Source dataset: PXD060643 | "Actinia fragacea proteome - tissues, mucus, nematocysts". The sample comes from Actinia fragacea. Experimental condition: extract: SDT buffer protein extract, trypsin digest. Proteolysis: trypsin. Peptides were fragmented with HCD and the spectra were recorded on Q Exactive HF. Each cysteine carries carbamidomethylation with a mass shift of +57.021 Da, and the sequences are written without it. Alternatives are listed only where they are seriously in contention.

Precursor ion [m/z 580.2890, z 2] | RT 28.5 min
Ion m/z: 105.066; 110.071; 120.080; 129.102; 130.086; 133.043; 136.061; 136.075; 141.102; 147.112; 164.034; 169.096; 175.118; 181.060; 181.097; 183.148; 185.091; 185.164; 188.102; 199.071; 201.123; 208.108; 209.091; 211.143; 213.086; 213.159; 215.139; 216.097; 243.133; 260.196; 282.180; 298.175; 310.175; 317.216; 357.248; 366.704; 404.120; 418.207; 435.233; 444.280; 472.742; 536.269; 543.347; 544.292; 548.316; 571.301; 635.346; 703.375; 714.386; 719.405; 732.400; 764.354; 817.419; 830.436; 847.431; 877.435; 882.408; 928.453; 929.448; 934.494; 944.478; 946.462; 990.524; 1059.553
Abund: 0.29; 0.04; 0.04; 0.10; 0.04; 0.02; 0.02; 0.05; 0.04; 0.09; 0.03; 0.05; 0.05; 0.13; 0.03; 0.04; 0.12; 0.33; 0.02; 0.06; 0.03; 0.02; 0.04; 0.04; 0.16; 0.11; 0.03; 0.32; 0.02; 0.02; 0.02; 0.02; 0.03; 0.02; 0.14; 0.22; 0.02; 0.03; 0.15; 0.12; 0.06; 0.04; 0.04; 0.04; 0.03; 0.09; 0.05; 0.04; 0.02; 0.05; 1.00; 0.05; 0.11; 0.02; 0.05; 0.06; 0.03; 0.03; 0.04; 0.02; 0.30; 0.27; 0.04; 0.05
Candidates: {"SQPDPSIPYR": "high"}
Chemical formula: C51H78N14O17 | Monoisotopic mass: 1158.5669 Da | Matched intensity: 50% | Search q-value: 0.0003 | Observed mass: 1158.563 Da | Cleavage: one end was not made by the enzyme | Order taken from the database: S1-Q2, P8-Y9
Annotated peaks: 136.075 imm. Y, 175.118 y1, 183.148 internal IP-CO, 185.091 internal PS, 188.102 a2, 199.071 b2-NH3, 201.123 internal SI, 211.143 internal IP, 213.086 internal PD, 216.097 b2, 298.175 internal PSI, 366.704 y6(2+), 418.207 y3-NH3, 435.233 y3, 472.742 y8(2+), 548.316 y4, 635.346 y5, 714.386 y6-H2O, 732.400 y6, 847.431 y7, 944.478 y8